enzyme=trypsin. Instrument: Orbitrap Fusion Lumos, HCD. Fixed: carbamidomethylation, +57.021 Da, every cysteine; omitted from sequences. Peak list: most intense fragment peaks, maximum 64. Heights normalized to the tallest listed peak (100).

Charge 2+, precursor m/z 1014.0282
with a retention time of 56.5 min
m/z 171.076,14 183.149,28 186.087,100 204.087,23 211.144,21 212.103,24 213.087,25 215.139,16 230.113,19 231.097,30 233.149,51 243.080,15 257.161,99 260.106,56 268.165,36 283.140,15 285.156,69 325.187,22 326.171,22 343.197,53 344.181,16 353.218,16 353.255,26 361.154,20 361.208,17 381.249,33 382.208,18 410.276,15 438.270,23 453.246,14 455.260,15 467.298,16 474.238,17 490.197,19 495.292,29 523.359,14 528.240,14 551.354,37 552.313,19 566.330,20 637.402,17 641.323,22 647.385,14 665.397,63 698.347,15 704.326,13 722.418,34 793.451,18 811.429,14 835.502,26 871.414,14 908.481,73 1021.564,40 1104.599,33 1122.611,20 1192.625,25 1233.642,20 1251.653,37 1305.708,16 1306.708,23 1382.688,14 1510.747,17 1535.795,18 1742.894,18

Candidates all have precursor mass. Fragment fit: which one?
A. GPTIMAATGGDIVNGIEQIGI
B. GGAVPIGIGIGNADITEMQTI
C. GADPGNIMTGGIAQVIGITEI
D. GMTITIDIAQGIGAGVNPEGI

B, peptide GGAVPIGIGIGNADITEMQTI. Tally of matched b and y ions: 0 for A, 14 for B, 1 for C and 0 for D.

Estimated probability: 0.99
Identified fragments: 186.087 b_3+ | 215.139 y_2-H2O+ | 233.149 y_2+ | 257.161 a_4+ | 268.165 AVP internal | 285.156 b_4+ | 325.187 GAVP internal | 343.197 y_3-H2O+ | 344.181 y_3-NH3+ | 361.154 MQT internal | 361.208 y_3+ | 381.249 AVPI internal | 382.208 b_5+ | 438.270 PIGIG internal | 467.298 a_6+ | 474.238 y_4-H2O+ | 490.197 TEMQ internal | 495.292 b_6+ | 551.354 PIGIGI internal | 552.313 b_7+ | 637.402 a_8+ | 647.385 b_8-H2O+ | 665.397 b_8+ | 704.326 y_6-H2O+ | 722.418 b_9+ | 835.502 b_10+ | 1192.625 b_14+ | 1305.708 b_15+ | 1306.708 b_15+ iso1 | 1535.795 b_17+ | 1742.894 y_17+